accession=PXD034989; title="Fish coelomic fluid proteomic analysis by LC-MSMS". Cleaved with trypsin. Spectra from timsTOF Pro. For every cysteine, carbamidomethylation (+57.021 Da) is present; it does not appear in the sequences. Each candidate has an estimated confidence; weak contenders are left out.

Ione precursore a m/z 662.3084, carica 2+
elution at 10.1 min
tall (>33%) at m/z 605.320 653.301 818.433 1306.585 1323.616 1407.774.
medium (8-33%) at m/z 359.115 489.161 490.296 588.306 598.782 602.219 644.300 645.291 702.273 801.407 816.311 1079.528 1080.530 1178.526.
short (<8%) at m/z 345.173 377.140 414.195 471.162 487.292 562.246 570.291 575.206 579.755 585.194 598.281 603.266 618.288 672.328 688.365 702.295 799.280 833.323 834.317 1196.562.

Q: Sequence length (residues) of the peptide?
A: Its length is 11 residues.

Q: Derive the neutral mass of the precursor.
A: Neutral mass: 1322.602 Da; formula: (m/z − 1.00728) × 2.

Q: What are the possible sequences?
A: {"QDDFNVDKNTK": 0.99}

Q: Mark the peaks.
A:
y3-NH3 345.17
b3 359.12
b4-NH3 489.16
y4 490.30
y5-NH3 588.31
y10^2 598.28
y10^2 isotope 598.78
b5-H2O 602.22
y5 605.32
parent-H2O^2 653.30
b6-NH3 702.27
y7-NH3 801.41
b7-H2O 816.31
y7 818.43
b7 834.32
y9 1080.53
y10-NH3 1178.53
parent 1323.62

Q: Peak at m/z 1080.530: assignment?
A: The peak at m/z 1080.530 comes from y9, that is, the last 9 residues (DFNVDKNTK), charge 1+.

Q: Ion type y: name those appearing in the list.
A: y4, y5, y7, y9 and y10.